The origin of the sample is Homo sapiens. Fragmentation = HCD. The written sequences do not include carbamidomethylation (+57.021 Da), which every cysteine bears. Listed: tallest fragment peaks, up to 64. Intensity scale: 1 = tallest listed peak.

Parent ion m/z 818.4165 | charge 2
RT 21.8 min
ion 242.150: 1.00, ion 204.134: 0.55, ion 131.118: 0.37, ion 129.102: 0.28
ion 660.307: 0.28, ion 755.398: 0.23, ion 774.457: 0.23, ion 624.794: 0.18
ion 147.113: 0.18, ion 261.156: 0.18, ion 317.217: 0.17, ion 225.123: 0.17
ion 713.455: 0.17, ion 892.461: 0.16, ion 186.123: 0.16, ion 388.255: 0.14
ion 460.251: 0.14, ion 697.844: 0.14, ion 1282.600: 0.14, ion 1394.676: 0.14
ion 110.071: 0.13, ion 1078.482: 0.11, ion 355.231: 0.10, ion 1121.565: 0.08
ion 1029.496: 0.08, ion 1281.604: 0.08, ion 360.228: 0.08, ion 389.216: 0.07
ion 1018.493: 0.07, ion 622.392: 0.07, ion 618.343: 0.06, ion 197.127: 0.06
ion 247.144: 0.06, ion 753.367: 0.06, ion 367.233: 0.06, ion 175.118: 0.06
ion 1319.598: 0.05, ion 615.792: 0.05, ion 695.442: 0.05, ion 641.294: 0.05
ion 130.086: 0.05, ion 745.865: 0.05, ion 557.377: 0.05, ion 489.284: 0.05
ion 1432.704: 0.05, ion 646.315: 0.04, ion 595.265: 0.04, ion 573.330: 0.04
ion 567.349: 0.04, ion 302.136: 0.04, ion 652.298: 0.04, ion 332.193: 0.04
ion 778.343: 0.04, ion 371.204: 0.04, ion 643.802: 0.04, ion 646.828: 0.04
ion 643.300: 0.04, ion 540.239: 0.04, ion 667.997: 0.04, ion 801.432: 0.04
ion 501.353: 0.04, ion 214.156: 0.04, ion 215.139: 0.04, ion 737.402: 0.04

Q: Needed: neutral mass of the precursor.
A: 1634.818 Da = 2 × (m/z − 1.00728).

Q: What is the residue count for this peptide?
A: Length: 14 residues.

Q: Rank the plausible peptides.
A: LQICTQHHTEAIGK
Assignment confidence: 0.99

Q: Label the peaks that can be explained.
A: 110.071 imm(H), 129.102 y1-H2O, 130.086 y1-NH3, 147.113 y1, 186.123 y2-H2O, 204.134 y2, 214.156 a2, 225.123 b2-NH3, 242.150 b2, 302.136 int. TEA, 317.217 y3, 355.231 b3, 388.255 y4, 615.792 b10-H2O^2, 618.343 y6, 624.794 b10^2, 641.294 y11^2, 660.307 b11^2, 697.844 y12^2, 737.402 y7-H2O, 753.367 y13-NH3^2, 755.398 y7, 892.461 y8, 1018.493 b8, 1121.565 y10, 1281.604 y11, 1319.598 b11, 1394.676 y12, 1432.704 b12